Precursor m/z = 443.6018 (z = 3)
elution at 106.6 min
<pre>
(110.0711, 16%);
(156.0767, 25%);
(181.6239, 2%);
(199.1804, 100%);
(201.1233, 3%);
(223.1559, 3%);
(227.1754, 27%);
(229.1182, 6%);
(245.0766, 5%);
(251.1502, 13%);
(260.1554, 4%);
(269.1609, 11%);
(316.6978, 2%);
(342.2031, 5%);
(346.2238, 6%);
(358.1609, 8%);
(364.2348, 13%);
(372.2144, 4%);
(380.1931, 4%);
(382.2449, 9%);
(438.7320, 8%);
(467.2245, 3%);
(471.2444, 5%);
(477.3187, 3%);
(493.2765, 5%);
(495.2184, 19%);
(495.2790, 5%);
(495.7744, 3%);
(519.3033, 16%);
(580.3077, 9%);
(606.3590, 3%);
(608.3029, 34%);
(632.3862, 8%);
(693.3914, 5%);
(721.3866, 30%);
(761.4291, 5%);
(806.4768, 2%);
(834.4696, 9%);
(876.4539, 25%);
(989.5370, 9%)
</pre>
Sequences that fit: {"LLIIDEIHLLH": 0.99}
Calculated mass: 1327.7864 Da | Cleavages seen: 9 of 10 | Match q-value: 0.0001 | Precursor neutral mass: 1327.784 Da | Cleavage: one end was not made by the enzyme | Residues the ladder does not order: none
Explained peaks:
y1: 156.0767
y2: 269.1609
y3: 382.2449
y4: 519.3033
y4^2: 260.1554
y5: 632.3862
y5^2: 316.6978
y6: 761.4291
y7: 876.4539
y7^2: 438.7320
y8: 989.5370
y8^2: 495.2790
b2: 227.1754
y2-18: 251.1502
y3-18: 364.2348
y6-18^2: 372.2144
a2: 199.1804
int. ID-28: 201.1233
int. ID: 229.1182
int. DE: 245.0766
int. IID: 342.2031
int. IDE: 358.1609
int. EIH: 380.1931
int. IIDE: 471.2444
int. IHLL: 477.3187
int. EIHL: 493.2765
int. DEIH: 495.2184
Imm-H: 110.0711

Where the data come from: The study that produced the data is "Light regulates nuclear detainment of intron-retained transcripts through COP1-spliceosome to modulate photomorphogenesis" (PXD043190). The sample originates from Arabidopsis thaliana. The proteins were cleaved with trypsin. Run on Orbitrap Fusion, fragmented with HCD.